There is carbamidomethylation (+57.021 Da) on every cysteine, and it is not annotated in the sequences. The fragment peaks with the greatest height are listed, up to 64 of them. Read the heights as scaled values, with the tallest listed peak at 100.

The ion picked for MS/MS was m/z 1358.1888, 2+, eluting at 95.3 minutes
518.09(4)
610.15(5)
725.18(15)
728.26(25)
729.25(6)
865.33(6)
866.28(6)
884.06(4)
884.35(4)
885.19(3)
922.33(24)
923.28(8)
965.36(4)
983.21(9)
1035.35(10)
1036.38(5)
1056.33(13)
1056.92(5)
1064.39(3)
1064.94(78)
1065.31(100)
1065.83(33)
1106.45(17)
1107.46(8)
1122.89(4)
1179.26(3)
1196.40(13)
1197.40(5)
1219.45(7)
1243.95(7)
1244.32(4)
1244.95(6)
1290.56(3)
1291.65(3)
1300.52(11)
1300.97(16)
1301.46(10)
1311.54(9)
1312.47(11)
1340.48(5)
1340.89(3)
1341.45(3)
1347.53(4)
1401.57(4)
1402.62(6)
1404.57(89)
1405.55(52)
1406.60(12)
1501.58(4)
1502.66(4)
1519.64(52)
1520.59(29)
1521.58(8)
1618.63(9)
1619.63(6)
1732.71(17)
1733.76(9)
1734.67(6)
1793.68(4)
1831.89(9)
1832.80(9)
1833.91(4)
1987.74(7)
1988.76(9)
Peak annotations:
518.09 → y6
728.26 → y8 +PI
865.33 → y9 +H
922.33 → y10 +G
1035.35 → y11 +I
1106.45 → y12 +A
1219.45 → y13 +I
1290.56 → y14 +A
1347.53 → y15 +G
1404.57 → y16 +G
1519.64 → y17 +N(deam)
1618.63 → y18 +V
1732.71 → y19 +N
1831.89 → y20 +V
1065.31 → y23(2+) +PSI
1243.95 → y26(2+) +GWD
1300.97 → y27(2+) +L
884.35 → b8
983.21 → b9 +V
1196.40 → b11 +NV
1311.54 → b12 +N(deam)
1793.68 → b18
1987.74 → b20 +GH
1501.58 → y17-H2O
1502.66 → y17-NH3
866.28 → b8-H2O
965.36 → b9-H2O
1179.26 → b11-NH3
1340.48 → a13
729.25 → y8 isotope
923.28 → y10 isotope
1036.38 → y11 isotope
1107.46 → y12 isotope
1197.40 → b11 isotope
1291.65 → y14 isotope
1405.55 → y16 isotope
1520.59 → y17 isotope
1619.63 → y18 isotope
1733.76 → y19 isotope
1988.76 → b20 isotope
Putative peptide: DLGWDPSIVNVN(deam)GGAIAIGHPIGASGAR (confidence 98%)
Modified residues: deamidation on N12 | Mass error: -5.4 ppm | Matched intensity: 70% | Cleavages seen: 17 of 27 | Precursor neutral mass: 2714.363 Da | Stretches of unproven order: G3-D5, P6-I8, P21-I22, G23-R28

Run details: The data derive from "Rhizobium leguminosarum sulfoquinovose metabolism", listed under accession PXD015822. Sample from Rhizobium cf. leguminosarum. Whole-cell lysates in SDS buffer, acetone precipitation, urea/thiourea resuspension, TCEP reduction, chloroacetamide alkylation, overnight trypsin digestion, C18 StageTip cleanup; label-free DDA on LTQ Orbitrap Elite. Sample conditions: material: whole cell lysate; treatment: sulfoquinovose. Protein cleavage by trypsin. The peptide ions were fragmented by CID; the mass spectrometer was LTQ Orbitrap Elite. The fragment scans are low resolution (about ±0.5 m/z).